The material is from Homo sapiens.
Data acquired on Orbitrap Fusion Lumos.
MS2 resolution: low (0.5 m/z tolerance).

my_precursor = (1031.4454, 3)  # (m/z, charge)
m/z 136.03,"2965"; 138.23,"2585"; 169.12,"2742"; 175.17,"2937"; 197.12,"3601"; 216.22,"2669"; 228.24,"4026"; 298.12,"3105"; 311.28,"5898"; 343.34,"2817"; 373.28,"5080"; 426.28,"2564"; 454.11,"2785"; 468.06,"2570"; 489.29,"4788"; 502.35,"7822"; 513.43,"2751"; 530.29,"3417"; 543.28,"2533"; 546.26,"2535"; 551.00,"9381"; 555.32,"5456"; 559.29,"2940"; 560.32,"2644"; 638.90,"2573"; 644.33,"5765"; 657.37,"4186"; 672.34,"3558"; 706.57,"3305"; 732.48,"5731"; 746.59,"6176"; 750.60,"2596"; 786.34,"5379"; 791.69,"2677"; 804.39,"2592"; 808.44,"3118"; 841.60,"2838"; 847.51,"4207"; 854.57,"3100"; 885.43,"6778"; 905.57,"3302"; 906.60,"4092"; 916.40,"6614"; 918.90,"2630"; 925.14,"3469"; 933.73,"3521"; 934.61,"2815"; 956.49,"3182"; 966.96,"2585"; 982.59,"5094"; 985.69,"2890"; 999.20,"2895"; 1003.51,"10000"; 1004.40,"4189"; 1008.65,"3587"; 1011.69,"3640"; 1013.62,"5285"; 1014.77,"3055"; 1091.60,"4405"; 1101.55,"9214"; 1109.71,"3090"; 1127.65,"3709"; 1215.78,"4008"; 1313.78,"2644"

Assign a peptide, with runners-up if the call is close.
HGGS[+79.9663]PQPLATTPLSQEPVNPPS[+79.9663]EAS[+79.9663]PTR (95%)

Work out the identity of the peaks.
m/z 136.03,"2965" [?]; 138.23,"2585" [?]; 169.12,"2742" [?]; 175.17,"2937" [y1+]; 197.12,"3601" [?]; 216.22,"2669" [?]; 228.24,"4026" [?]; 298.12,"3105" [?]; 311.28,"5898" [?]; 343.34,"2817" [?]; 373.28,"5080" [y3+]; 426.28,"2564" [?]; 454.11,"2785" [?]; 468.06,"2570" [?]; 489.29,"4788" [?]; 502.35,"7822" [?]; 513.43,"2751" [y5-H3PO4+]; 530.29,"3417" [?]; 543.28,"2533" [?]; 546.26,"2535" [b6-H3PO4+]; 551.00,"9381" [?]; 555.32,"5456" [?]; 559.29,"2940" [y10-H3PO4++]; 560.32,"2644" [?]; 638.90,"2573" [?]; 644.33,"5765" [b6+]; 657.37,"4186" [?]; 672.34,"3558" [?]; 706.57,"3305" [y12++]; 732.48,"5731" [?]; 746.59,"6176" [?]; 750.60,"2596" [?]; 786.34,"5379" [?]; 791.69,"2677" [?]; 804.39,"2592" [?]; 808.44,"3118" [?]; 841.60,"2838" [b16++]; 847.51,"4207" [?]; 854.57,"3100" [b8+]; 885.43,"6778" [?]; 905.57,"3302" [?]; 906.60,"4092" [?]; 916.40,"6614" [?]; 918.90,"2630" [?]; 925.14,"3469" [?]; 933.73,"3521" [?]; 934.61,"2815" [?]; 956.49,"3182" [?]; 966.96,"2585" [?]; 982.59,"5094" [?]; 985.69,"2890" [?]; 999.20,"2895" [precursor-H3PO4+++]; 1003.51,"10000" [y9-H3PO4+]; 1004.40,"4189" [?]; 1008.65,"3587" [?]; 1011.69,"3640" [?]; 1013.62,"5285" [?]; 1014.77,"3055" [?]; 1091.60,"4405" [?]; 1101.55,"9214" [y9+]; 1109.71,"3090" [?]; 1127.65,"3709" [b11+]; 1215.78,"4008" [y10+]; 1313.78,"2644" [y12-H3PO4+]

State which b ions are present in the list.
b6, b8, b11 and b16.

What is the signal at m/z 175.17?
The annotation at m/z 175.17 is y1+, which stands for the last residue (R), charge 1+.

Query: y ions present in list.
y1, y3, y9, y10 and y12.

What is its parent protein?
Serine/arginine repetitive matrix protein 2 (SRRM2, Q9UQ35), residues 374 to 401.